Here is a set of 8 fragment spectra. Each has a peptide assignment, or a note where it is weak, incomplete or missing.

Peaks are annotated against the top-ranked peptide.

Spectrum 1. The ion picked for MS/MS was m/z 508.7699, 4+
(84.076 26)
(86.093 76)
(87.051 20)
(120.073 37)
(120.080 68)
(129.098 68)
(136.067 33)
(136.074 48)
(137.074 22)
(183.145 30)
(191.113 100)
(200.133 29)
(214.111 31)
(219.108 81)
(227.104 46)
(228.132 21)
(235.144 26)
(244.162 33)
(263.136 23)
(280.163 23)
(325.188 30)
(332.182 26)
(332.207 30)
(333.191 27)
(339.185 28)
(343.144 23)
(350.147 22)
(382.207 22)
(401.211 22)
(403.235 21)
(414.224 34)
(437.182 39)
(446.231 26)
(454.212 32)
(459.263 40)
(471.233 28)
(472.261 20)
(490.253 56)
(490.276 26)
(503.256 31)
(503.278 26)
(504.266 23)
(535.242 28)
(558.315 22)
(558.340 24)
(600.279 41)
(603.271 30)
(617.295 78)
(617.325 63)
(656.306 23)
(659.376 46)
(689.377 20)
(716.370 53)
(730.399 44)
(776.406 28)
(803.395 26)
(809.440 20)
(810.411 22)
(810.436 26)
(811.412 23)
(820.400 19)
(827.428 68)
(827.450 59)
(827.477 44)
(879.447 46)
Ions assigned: 120.08 is Imm-F | 136.07 is Imm-Y | 325.19 is internal NLP | 382.21 is internal PING | 403.24 is b4 | 414.22 is y8^2 | 446.23 is y4 | 472.26 is b5-H2O | 503.26 is y5 | 504.27 is precursor-H2O^4 | 600.28 is y6-NH3 | 617.30 is y6 | 716.37 is b7 | 730.40 is y7 | 810.41 is y8-NH3 | 827.43 is y8
ID: AFLASPEYVNLPINGNGKQ, very likely
Chemical formula: C92H142N24O28; Taxon: Homo sapiens

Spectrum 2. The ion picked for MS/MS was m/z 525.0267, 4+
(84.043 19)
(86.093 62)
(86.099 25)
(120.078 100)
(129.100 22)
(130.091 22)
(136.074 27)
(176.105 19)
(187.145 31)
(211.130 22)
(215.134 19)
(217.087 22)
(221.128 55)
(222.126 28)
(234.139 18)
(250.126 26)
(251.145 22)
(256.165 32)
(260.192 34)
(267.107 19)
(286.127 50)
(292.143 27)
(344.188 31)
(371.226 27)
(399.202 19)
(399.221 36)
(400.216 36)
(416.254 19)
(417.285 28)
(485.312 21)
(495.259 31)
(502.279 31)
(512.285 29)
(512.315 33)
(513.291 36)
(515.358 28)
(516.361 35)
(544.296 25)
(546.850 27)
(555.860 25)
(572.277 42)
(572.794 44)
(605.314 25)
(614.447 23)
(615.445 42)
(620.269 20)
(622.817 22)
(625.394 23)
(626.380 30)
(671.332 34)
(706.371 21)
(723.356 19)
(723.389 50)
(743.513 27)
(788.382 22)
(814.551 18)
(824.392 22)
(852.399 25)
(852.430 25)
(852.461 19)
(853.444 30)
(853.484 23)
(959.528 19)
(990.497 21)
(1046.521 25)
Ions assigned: 86.10 is Imm-L/I | 399.20 is b4 | 512.29 is b5 | 572.28 is y10^2 | 723.39 is y6 | 852.43 is y7 | 853.48 is b8 | 1046.52 is y9
ID: IPGMLIIDTPGHESFSNLR, very likely
Chemical formula: C93H149N25O28S; Taxon: Homo sapiens

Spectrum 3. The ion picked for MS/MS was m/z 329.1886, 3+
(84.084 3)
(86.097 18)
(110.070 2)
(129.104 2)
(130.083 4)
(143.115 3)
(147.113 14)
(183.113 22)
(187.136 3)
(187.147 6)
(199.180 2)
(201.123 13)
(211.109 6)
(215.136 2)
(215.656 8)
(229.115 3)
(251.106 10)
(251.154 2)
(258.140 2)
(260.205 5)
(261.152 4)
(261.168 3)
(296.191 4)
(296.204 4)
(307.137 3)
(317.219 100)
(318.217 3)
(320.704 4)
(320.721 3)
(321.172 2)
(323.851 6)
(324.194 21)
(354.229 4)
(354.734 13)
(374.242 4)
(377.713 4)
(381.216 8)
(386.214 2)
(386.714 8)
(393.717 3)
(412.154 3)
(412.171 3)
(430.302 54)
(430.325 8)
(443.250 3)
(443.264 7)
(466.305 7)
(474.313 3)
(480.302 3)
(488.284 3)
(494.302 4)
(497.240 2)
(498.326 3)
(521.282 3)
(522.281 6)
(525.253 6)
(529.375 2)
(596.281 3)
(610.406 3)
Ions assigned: 86.10 is Imm-L/I | 129.10 is y1-H2O | 147.11 is y1 | 187.15 is a2 | 215.14 is b2 | 215.66 is y4^2 | 317.22 is y3 | 386.21 is y7^2 | 430.30 is y4
ID: TIDPELLGK, long shot

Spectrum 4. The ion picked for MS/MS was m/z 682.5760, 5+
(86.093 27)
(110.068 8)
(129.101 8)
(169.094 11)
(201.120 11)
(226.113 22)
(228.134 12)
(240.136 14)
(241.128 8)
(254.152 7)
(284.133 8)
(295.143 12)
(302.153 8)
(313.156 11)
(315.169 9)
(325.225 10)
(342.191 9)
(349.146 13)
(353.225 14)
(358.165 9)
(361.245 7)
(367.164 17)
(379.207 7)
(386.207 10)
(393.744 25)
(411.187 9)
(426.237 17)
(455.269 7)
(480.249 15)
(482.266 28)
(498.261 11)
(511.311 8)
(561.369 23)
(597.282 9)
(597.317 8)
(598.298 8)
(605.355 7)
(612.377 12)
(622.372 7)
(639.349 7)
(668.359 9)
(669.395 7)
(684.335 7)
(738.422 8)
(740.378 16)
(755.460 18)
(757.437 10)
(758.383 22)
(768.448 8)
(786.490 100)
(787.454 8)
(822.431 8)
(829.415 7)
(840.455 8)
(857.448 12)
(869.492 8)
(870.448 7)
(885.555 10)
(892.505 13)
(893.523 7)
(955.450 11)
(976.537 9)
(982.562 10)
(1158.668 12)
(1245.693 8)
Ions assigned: 284.13 is b3-H2O | 361.25 is y3 | 393.74 is y7^2 | 498.26 is b5-H2O | 561.37 is y5 | 684.34 is b7-NH3 | 740.38 is b8-H2O | 758.38 is b8 | 786.49 is y7 | 857.45 is b9 | 885.56 is y8 | 1158.67 is y11 | 1245.69 is y12
ID: EATTLANGVLASLNLPAAIEDVSGDTVPQSILTK, toss-up

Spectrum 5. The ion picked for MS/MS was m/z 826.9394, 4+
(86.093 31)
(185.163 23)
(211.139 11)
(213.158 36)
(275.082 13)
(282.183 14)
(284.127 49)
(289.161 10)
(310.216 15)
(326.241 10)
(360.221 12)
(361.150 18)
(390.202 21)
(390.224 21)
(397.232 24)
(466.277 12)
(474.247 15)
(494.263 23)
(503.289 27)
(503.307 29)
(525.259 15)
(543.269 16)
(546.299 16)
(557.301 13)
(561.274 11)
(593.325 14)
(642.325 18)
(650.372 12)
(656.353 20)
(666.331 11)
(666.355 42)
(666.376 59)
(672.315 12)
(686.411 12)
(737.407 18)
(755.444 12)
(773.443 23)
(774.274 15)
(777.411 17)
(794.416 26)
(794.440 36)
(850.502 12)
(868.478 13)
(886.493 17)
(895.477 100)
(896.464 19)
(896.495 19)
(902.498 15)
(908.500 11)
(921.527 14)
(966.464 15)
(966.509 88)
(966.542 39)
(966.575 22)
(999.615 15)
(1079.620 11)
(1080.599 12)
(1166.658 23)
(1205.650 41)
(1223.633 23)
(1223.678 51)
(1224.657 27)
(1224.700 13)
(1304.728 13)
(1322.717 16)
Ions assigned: 185.16 is a2 | 213.16 is b2 | 289.16 is y2 | 326.24 is b3 | 361.15 is internal SIC(cam) | 390.20 is y3 | 503.29 is y4 | 593.33 is internal PADPLV | 666.36 is y5 | 794.42 is y6 | 886.49 is b8 | 895.48 is y7 | 908.50 is y17^2 | 966.51 is y8 | 1205.65 is y11-H2O | 1223.63 is y11 | 1322.72 is y12
ID: VLLSIC(cam)SLLTDC(cam)NPADPLVGSIATQYLTNR, very likely
Chemical formula: C143H238N38O47S2; Taxon: Homo sapiens

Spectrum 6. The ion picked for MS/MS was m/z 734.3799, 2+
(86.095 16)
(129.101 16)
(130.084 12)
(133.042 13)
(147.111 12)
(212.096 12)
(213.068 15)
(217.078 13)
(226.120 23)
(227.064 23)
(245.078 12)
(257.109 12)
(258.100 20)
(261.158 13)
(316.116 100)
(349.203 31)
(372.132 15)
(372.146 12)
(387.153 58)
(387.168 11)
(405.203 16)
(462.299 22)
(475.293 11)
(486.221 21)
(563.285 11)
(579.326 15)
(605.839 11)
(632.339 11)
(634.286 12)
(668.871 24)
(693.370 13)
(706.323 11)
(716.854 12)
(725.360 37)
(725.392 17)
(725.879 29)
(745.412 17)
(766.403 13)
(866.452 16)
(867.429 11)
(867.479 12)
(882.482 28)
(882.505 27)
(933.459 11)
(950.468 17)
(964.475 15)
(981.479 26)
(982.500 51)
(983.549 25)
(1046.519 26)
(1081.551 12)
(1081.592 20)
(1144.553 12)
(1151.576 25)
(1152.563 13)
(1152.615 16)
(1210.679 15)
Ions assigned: 86.10 is Imm-L/I | 129.10 is y1-H2O | 130.08 is y1-NH3 | 133.04 is a1 | 147.11 is y1 | 261.16 is y2 | 372.13 is b3 | 405.20 is y4 | 605.84 is y11^2 | 632.34 is y6 | 725.36 is precursor-H2O^2 | 745.41 is y7 | 882.48 is y8 | 950.47 is b8 | 1046.52 is b9-NH3
ID: C(cam)PNLTHLNLSGNK, near certain
Chemical formula: C61H102N20O20S; Taxon: Homo sapiens

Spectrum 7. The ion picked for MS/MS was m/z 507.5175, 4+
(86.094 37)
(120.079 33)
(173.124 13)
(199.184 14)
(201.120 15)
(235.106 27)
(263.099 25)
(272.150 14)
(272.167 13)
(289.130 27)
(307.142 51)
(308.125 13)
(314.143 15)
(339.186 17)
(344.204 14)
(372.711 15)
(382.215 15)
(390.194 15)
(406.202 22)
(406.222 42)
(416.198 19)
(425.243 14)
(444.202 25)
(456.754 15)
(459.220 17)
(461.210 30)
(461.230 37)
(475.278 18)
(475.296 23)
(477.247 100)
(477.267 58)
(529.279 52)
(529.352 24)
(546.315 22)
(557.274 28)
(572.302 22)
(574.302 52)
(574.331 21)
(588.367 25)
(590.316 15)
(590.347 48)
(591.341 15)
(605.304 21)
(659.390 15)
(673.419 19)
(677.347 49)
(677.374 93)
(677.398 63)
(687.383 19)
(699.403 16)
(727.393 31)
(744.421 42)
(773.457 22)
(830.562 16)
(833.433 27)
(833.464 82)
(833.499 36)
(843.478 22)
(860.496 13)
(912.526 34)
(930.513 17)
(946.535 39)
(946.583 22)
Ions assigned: 86.09 is Imm-L/I | 120.08 is Imm-F | 199.18 is a2 | 425.24 is b4-H2O | 475.30 is y4 | 572.30 is b5 | 588.37 is y5 | 605.30 is y11^2 | 699.40 is y6-NH3 | 773.46 is y7 | 843.48 is y8-NH3 | 860.50 is y8 | 930.51 is y9-NH3
ID: LLSEEVFDFSSGQITQVK, very likely
Chemical formula: C91H143N21O31; Taxon: Homo sapiens

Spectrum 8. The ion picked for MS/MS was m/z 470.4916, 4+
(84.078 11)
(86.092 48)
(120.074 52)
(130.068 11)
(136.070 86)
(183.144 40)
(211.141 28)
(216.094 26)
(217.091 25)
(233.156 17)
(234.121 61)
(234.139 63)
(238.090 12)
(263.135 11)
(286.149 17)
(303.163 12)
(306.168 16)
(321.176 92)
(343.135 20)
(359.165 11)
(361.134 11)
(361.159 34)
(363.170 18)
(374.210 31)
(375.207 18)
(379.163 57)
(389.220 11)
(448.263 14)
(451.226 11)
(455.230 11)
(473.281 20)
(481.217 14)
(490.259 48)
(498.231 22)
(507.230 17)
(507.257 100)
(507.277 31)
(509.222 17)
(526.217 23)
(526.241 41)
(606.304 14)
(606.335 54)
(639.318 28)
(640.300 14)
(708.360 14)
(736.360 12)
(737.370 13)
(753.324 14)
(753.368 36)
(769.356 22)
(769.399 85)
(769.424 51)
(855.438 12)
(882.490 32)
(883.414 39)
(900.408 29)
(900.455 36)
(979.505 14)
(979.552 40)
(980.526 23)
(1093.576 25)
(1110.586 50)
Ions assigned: 303.16 is y3-H2O | 321.18 is y3 | 363.17 is internal SQF | 374.21 is internal PIY | 375.21 is internal FIN | 379.16 is b3 | 389.22 is internal QFI | 473.28 is internal PIYV | 490.26 is y8^2 | 507.26 is y4 | 606.34 is y5 | 639.32 is b5 | 753.37 is b6 | 769.40 is y6 | 883.41 is b7-NH3 | 900.41 is b7
ID: YSQFINFPIYVWSSK, very likely
Chemical formula: C93H127N19O23; Taxon: Homo sapiens

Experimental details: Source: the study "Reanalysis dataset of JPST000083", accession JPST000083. Sample origin: Homo sapiens. Digestion enzyme: trypsin. Recorded on TripleTOF 5600.